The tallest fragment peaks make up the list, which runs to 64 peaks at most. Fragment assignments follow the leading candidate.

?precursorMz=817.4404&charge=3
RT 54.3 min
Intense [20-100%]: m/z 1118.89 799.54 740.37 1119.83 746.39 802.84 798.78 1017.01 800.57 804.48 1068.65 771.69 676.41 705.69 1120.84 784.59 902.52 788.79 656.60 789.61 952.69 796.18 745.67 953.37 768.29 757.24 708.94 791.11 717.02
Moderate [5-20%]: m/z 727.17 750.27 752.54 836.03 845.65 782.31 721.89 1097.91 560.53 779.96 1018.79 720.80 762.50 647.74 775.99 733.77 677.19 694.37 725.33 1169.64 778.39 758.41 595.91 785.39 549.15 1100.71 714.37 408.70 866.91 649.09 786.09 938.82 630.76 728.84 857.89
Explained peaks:
- 746.39: y6
- 560.53: y9²⁺
- 802.84: y14²⁺
- 866.91: y15²⁺
- 902.52: y16²⁺
- 953.37: y17²⁺
- 1118.89: y20²⁺
- 630.76: b12²⁺
Possible identities:
#1 LTTTETAETLKAAPEFKTLEQK (fairly high, 90%)
Share of listed intensity explained: 18% | Backbone bonds with an ion: 8 of 21 | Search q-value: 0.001 | Neutral mass: 2449.299 Da

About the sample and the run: The digestion used trypsin. Instrument: LTQ Orbitrap Elite. Fragment tolerance: 0.5 m/z.